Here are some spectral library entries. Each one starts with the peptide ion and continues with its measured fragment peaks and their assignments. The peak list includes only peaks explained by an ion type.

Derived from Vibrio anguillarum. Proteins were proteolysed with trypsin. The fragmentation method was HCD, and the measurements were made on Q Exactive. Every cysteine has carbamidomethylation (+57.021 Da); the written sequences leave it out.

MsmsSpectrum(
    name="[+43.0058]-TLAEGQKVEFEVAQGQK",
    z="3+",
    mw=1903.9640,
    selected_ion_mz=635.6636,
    peakList={
    143.118: (6, "VA-CO internal"),
    145.061: (16, "b(1)"),
    147.113: (28, "y(1)"),
    157.134: (6, "LA-CO internal"),
    171.113: (4, "VA internal"),
    173.092: (7, "AE-CO internal"),
    185.129: (8, "LA internal"),
    186.087: (15, "GQ internal"),
    200.103: (10, "AQ internal"),
    201.087: (18, "AE internal"),
    201.124: (48, "VE-CO internal"),
    229.118: (28, "VE internal"),
    240.134: (100, "b(2)-H2O"),
    249.124: (9, "EF-CO internal"),
    257.125: (4, "AQG internal"),
    257.161: (6, "y(2)-H2O"),
    258.109: (5, "AEG internal"),
    258.145: (35, "b(2)"),
    259.108: (3, "EF-H2O internal"),
    275.171: (5, "y(2)"),
    277.118: (12, "EF internal"),
    297.120: (8, "EGQ-H2O internal"),
    314.147: (5, "QGQ internal"),
    314.183: (4, "y(3)-H2O"),
    315.130: (7, "EGQ internal"),
    315.166: (5, "y(3)-NH3"),
    329.182: (24, "b(3)"),
    332.193: (29, "y(3)"),
    376.186: (4, "VEF internal"),
    385.184: (3, "AQGQ internal"),
    386.166: (7, "AEGQ internal"),
    388.151: (4, "EFE-H2O internal"),
    406.161: (3, "EFE internal"),
    413.251: (9, "GQKV internal"),
    442.242: (4, "y(4)-H2O"),
    443.225: (12, "y(4)-NH3"),
    458.225: (5, "b(4)"),
    460.252: (14, "y(4)"),
    514.263: (6, "y(5)-NH3"),
    531.289: (34, "y(5)"),
    613.333: (6, "y(6)-NH3"),
    630.358: (17, "y(6)"),
    631.840: (6, "y(11)^2+"),
    724.384: (5, "y(13)^2+"),
    742.373: (5, "y(7)-NH3"),
    759.399: (11, "y(7)"),
    779.898: (4, "y(14)-H2O^2+"),
    788.903: (3, "y(14)^2+"),
    789.406: (4, "y(14)^2+ isotope"),
    815.414: (3, "y(15)-H2O^2+"),
    824.421: (8, "y(15)^2+"),
    824.922: (10, "y(15)^2+ isotope"),
    870.467: (3, "b(8)"),
    906.469: (11, "y(8)"),
    999.516: (4, "b(9)"),
    1017.499: (3, "y(9)-H2O"),
    1018.488: (4, "y(9)-NH3"),
    1035.514: (12, "y(9)"),
    1134.579: (11, "y(10)")
}
)
Confidence: high, 90%